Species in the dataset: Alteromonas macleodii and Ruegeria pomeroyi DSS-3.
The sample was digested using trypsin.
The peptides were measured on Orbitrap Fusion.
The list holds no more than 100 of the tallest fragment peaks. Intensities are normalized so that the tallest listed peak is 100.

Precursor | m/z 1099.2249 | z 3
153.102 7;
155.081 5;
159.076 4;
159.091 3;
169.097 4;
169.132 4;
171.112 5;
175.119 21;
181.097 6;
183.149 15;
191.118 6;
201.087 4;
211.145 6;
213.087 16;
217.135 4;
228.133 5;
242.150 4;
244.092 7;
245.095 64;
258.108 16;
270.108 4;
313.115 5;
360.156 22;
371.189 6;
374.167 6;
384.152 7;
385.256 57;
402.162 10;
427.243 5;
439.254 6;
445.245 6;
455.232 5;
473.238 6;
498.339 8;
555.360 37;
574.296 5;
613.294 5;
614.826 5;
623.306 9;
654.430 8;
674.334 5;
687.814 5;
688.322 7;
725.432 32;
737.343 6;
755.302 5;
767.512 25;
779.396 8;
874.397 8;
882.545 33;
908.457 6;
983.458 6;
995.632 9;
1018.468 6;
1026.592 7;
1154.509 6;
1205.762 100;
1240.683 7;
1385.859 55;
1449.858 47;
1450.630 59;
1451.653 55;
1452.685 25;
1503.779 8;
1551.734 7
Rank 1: GADSAPDFITVDGGEGGTGAAPM[+15.9949]PLIDLVGLPLR
Confidence in the match: fairly high
Chemical formula: C144H231N37O49S; Monoisotopic mass: 3294.6442 Da; Protein's organism: Ruegeria pomeroyi; Precursor neutral mass: 3294.653 Da
Explained peaks: {"internal SA": 159.076, "internal AP": 169.097, "internal GL": 171.112, "y(1)": 175.119, "internal PL-CO": 183.149, "internal PL": 211.145, "internal PD": 213.087, "b(3)": 244.092, "internal PM[+15.9949]": 245.095, "b(4)-H2O": 313.115, "internal PDF": 360.156, "a(5)": 374.167, "b(5)-H2O": 384.152, "y(3)": 385.256, "b(5)": 402.162, "internal PLID": 439.254, "internal PM[+15.9949]PL": 455.232, "internal PDFI": 473.238, "y(4)": 498.339, "y(5)": 555.360, "y(6)": 654.430, "y(13)++": 725.432, "y(7)": 767.512, "b(9)": 874.397, "y(8)": 882.545, "y(9)": 995.632, "y(11)": 1205.762, "y(13)-CH4SO": 1385.859, "y(13)": 1449.858}